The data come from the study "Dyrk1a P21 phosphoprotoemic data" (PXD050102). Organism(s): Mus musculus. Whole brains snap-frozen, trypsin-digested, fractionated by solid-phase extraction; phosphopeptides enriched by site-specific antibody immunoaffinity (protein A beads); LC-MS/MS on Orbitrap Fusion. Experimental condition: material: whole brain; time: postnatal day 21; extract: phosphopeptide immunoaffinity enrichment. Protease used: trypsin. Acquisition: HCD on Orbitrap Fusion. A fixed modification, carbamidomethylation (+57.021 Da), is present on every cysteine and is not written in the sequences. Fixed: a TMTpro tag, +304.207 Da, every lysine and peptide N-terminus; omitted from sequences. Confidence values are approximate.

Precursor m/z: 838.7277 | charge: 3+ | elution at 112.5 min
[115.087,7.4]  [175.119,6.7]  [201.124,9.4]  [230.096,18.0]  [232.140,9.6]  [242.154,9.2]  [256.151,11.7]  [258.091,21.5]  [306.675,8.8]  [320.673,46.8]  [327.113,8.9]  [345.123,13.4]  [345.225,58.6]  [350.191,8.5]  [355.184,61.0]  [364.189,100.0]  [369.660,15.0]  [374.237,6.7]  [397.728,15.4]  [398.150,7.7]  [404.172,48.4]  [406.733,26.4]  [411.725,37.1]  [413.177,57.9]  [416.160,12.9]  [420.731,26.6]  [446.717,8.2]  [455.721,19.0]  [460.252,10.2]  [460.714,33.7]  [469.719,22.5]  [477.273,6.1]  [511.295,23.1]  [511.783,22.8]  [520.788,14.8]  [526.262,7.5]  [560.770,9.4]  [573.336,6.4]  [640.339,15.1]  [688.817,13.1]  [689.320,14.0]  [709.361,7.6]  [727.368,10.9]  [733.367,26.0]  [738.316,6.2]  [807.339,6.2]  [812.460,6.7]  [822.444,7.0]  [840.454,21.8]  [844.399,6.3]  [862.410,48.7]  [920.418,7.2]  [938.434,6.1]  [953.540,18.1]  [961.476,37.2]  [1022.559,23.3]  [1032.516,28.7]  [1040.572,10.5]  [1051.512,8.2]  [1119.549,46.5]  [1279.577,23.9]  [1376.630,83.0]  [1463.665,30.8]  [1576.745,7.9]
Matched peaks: 175.12 is y1 +R, 232.14 is y2 +G, 345.23 is y3 +L, 460.25 is y4 +D, 573.34 is y5 +L, 733.37 is y6 +C, 862.41 is y7 +E, 961.48 is y8 +V, 1032.52 is y9 +A, 1119.55 is y10 +S, 1279.58 is y11 +C, 1376.63 is y12 +P, 688.82 is y12^2, 1463.67 is y13 +S, 1576.75 is y14 +L, 738.32 is b3 +S(+79.97)HE, 369.66 is b3^2, 413.18 is b4^2 +S, 938.43 is b5 +L, 469.72 is b5^2, 1051.51 is b6 +L, 526.26 is b6^2, 844.40 is y7-H2O, 511.30 is b2-H3PO4, 256.15 is b2-H3PO4^2, 640.34 is b3-H3PO4, 320.67 is b3-H3PO4^2, 727.37 is b4-H3PO4, 807.34 is b4-H2O, 364.19 is b4-H3PO4^2, 404.17 is b4-H2O^2, 840.45 is b5-H3PO4, 920.42 is b5-H2O, 420.73 is b5-H3PO4^2, 460.71 is b5-H2O^2, 953.54 is b6-H3PO4, 477.27 is b6-H3PO4^2, 1040.57 is b7-H3PO4, 520.79 is b7-H3PO4^2, 560.77 is b7-H2O^2, 689.32 is b9-H2O^2, 201.12 is internal SL, 230.10 is internal PC-CO, 258.09 is internal PC, 327.11 is internal SPC-H2O, 345.12 is internal SPC, 416.16 is internal PCSA
Putative peptide: S(+79.97)HESLLSPCSAVECLDLGR
Probability correct: 99%
PTMs: phosphorylation on S1
Formula: C95[13C]7H170N27[15N]2O38PS2
Calculated mass: 2513.1616 Da
Precursor mass error: -0.1 ppm
Share of listed intensity explained: 79%
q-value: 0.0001
Observed mass: 2513.161 Da
Order not shown by the fragments: S1-E3